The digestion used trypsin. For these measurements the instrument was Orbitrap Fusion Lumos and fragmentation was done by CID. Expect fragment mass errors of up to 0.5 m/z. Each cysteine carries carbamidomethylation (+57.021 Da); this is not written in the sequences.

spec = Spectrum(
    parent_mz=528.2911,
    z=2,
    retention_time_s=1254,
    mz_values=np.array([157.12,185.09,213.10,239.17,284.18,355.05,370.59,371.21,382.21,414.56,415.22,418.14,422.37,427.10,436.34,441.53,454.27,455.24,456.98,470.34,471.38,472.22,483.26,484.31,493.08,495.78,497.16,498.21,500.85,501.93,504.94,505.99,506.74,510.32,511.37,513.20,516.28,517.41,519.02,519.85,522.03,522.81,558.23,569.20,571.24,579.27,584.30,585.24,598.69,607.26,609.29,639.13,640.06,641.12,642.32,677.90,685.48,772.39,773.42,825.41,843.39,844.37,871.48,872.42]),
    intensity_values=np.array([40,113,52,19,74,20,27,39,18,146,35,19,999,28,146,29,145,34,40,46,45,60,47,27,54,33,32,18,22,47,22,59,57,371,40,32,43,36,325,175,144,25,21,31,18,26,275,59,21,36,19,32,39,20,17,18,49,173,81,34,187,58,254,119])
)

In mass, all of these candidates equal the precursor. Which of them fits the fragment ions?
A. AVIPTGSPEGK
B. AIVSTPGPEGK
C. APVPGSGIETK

Answer: B
Per candidate, the matched b and y ions number 4 for A, 11 for B and 2 for C.

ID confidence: 0.99
Annotated peaks:
519.02 precursor-18^2+
584.30 y6
871.48 y9
772.39 y8
436.34 y9^2+
454.27 b5-18
872.42 y9 M+1
185.09 b2
773.42 y8 M+1
284.18 b3
472.22 b5
585.24 y6 M+1
157.12 a2
371.21 b4
455.24 b5-18 M+1